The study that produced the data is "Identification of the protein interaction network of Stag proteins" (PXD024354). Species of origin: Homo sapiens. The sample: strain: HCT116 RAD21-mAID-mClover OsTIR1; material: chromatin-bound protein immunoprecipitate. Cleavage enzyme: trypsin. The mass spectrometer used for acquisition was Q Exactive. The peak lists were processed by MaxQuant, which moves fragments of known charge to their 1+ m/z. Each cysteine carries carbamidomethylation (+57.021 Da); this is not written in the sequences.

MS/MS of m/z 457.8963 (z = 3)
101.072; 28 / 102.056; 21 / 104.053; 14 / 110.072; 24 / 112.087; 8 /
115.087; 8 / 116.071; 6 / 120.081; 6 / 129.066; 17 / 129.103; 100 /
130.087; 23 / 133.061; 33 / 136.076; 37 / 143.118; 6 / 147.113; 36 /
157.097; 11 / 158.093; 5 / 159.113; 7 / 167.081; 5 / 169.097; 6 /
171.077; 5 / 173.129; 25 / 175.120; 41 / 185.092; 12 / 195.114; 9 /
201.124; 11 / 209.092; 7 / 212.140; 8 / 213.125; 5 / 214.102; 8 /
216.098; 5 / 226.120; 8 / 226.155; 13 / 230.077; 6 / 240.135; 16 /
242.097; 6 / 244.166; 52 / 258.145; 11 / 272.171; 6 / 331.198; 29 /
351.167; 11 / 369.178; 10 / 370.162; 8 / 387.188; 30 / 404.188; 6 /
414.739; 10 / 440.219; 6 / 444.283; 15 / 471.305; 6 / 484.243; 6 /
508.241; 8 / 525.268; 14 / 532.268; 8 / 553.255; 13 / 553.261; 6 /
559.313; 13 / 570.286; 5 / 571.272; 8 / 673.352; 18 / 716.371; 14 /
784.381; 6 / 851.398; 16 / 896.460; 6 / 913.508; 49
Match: KEEPSQNDISPK [confident]
Protein match: Nucleolar RNA helicase 2 (DDX21, Q9NR30)
Residues whose order the peaks leave open: K1-E2
Annotation:
| m/z | ion |
|---|---|
| 101.07 | imm(Q) |
| 102.06 | imm(E) |
| 129.10 | y1-H2O |
| 130.09 | y1-NH3 |
| 147.11 | y1 |
| 157.10 | y3-H2O(2+) |
| 185.09 | b3-H2O(2+) |
| 226.16 | y2-H2O |
| 240.14 | b2-H2O |
| 244.17 | y2 |
| 258.15 | b2 |
| 331.20 | y3 |
| 369.18 | b3-H2O |
| 370.16 | b3-NH3 |
| 387.19 | b3 |
| 444.28 | y4 |
| 484.24 | b4 |
| 553.26 | b5-H2O |
| 559.31 | y5 |
| 571.27 | b5 |
| 673.35 | y6 |
| 784.38 | y7-NH3 |